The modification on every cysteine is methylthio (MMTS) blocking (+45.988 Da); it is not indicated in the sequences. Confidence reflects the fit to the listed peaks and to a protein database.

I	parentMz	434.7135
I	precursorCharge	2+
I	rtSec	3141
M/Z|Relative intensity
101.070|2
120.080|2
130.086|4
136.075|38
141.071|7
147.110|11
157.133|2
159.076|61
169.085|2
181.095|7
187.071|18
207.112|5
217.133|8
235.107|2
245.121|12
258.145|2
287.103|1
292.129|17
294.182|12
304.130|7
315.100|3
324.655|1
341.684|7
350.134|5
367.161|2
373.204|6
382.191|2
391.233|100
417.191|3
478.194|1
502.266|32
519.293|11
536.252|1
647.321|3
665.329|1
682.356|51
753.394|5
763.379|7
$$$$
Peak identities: Imm-Q 101.070, Imm-F 120.080, y1-NH3 130.086, Imm-Y 136.075, a2 159.076, b2 187.071, internal-AY-CO 207.112, internal-AY 235.107, internal-YQ 292.129, y2 294.182, y5^2 341.684, b3 350.134, y3 391.233, b4 478.194, y4-NH3 502.266, y4 519.293, internal-YQPF 536.252, y5-NH3 665.329, y5 682.356, y6 753.394
Peptide call: DAYQPFK
Chance of being right: 99%
Modifications: none; Backbone bonds with an ion: 5 of 6; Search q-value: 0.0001; Observed mass: 867.412 Da; Residues the ladder does not order: F6-K7

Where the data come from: The proteins had been digested by trypsin. Instrument for these spectra: LTQ Orbitrap Elite.